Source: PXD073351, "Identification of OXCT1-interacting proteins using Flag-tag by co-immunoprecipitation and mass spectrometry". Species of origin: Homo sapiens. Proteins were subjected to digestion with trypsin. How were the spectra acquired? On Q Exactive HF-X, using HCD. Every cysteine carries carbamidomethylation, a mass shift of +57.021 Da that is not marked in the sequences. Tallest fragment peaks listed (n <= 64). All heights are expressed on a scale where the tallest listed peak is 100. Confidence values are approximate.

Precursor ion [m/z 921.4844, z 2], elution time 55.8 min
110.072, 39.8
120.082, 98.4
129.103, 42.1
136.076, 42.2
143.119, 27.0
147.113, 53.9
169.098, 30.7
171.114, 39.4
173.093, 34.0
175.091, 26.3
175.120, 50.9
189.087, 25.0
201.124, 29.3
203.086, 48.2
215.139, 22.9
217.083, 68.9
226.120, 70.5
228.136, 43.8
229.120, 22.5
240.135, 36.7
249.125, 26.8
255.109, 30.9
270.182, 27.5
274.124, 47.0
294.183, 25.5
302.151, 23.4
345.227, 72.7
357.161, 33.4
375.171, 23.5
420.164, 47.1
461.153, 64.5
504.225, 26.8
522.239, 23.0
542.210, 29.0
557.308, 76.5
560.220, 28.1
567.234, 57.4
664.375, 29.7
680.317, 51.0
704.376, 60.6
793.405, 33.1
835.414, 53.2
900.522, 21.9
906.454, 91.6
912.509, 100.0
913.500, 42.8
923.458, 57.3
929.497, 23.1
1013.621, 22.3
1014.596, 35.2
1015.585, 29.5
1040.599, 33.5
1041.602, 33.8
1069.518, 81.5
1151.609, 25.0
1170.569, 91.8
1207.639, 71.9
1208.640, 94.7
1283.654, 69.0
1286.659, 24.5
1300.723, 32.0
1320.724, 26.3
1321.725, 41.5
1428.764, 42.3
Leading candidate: MAATFIGNSTAIQELFK, probability 99%
PTMs: none
Chemical formula: C83H132N20O25S
Calculated mass: 1840.9393 Da
Mass error: +8.1 ppm
Matched intensity: 25%
Cleavages seen: 8 of 16
From protein: Tubulin beta-4A chain (TUBB4A, P04350)
Position in protein: 363-379
Taxon: Homo sapiens
Peak identities:
120.082 imm(F)
129.103 y1-H2O
147.113 y1
175.091 a2
203.086 b2
274.124 b3
294.183 y2
357.161 b4-H2O
375.171 b4
504.225 b5-H2O
522.239 b5
664.375 y5
1207.639 y11
1208.640 y11 isotope
1320.724 y12
1321.725 y12 isotope